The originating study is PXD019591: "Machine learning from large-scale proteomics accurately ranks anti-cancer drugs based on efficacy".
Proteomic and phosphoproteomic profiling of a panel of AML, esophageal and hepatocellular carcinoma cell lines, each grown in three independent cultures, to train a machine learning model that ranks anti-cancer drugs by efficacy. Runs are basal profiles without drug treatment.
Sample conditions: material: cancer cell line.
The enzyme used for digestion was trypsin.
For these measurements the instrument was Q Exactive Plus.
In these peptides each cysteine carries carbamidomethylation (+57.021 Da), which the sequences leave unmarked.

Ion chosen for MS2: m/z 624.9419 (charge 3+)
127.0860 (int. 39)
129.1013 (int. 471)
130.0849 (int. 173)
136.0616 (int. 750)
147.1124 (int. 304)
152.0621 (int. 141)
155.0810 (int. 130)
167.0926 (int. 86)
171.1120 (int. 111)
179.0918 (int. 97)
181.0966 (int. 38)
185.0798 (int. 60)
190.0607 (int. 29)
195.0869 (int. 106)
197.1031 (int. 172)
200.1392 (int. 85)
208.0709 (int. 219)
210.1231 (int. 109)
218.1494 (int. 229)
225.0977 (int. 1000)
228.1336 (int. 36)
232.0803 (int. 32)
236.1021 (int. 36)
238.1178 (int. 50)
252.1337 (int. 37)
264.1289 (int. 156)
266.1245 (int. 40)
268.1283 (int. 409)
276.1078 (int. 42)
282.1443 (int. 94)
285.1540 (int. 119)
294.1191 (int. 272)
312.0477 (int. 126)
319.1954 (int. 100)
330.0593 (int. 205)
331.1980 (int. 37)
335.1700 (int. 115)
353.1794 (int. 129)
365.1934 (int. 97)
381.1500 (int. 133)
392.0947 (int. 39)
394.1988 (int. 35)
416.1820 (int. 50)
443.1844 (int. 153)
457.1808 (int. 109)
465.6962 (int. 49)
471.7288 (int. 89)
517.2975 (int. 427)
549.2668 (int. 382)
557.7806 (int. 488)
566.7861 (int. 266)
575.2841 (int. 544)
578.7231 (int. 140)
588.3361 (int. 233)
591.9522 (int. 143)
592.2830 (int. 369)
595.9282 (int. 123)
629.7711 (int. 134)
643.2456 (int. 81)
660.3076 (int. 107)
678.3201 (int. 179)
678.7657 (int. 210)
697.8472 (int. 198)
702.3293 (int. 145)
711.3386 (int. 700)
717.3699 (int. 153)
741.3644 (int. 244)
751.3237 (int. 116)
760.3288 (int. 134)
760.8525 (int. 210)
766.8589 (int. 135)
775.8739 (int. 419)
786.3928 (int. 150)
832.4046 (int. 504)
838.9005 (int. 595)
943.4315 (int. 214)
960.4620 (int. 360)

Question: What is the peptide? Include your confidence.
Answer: SHS(+79.97)SPSLHQDEAPTTAK
Confidence in the match: 95%
Alternatives: none in contention

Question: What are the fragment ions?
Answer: {"y1-H2O": 129.1013, "y1-NH3": 130.0849, "y1": 147.1124, "a2": 197.1031, "y2-H2O": 200.1392, "y2": 218.1494, "b2": 225.0977, "HQ internal": 266.1245, "b3-H3PO4": 294.1191, "y3": 319.1954, "b4-H3PO4": 381.1500, "b3": 392.0947, "b8 2+": 457.1808, "y9-H2O 2+": 471.7288, "y5": 517.2975, "y10 2+": 549.2668, "b10 2+": 578.7231, "y6": 588.3361, "p-H3PO4 3+": 592.2830, "y16 3+": 595.9282, "b12-H3PO4 2+": 629.7711, "b11 2+": 643.2456, "b7-H3PO4": 678.3201, "b12 2+": 678.7657, "y13 2+": 697.8472, "y7": 717.3699, "y14 2+": 741.3644, "y15-H3PO4 2+": 775.8739, "y8": 832.4046, "b9-H3PO4": 943.4315, "y9": 960.4620}